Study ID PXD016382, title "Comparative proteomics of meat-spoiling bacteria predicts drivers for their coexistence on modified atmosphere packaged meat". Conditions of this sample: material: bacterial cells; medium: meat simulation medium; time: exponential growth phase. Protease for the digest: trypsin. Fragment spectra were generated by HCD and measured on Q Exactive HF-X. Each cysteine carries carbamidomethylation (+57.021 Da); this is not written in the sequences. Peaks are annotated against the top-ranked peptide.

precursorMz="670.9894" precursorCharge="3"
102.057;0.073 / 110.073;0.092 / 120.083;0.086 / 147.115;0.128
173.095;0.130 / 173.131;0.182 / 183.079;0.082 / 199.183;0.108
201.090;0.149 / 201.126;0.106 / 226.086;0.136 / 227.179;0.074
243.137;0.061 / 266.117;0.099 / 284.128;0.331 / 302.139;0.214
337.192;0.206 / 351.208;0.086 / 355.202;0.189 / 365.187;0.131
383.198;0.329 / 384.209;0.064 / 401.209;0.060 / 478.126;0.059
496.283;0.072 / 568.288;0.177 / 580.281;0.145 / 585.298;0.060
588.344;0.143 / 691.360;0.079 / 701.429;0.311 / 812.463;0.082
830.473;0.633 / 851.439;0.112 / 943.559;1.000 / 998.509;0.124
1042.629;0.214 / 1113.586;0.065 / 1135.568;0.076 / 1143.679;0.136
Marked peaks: 147.115 -> y1 +K, 351.208 -> y3 +GF, 580.281 -> y6 +GGD, 851.439 -> y9 +SAI, 998.509 -> y10 +F, 1135.568 -> y11 +H, 568.288 -> y11^2+, 691.360 -> y13^2+ +FV, 226.086 -> b2-H2O, 102.057 -> a1, 110.073 -> H immonium, 120.083 -> F immonium
Likeliest peptide: ENGDDVFVHFSAIGGDGFK 0.90
Molecular formula: C90H127N23O30; Error: +17.1 ppm; Intensity explained: 20%; Bond coverage: 7 of 18; Measured neutral mass: 2009.946 Da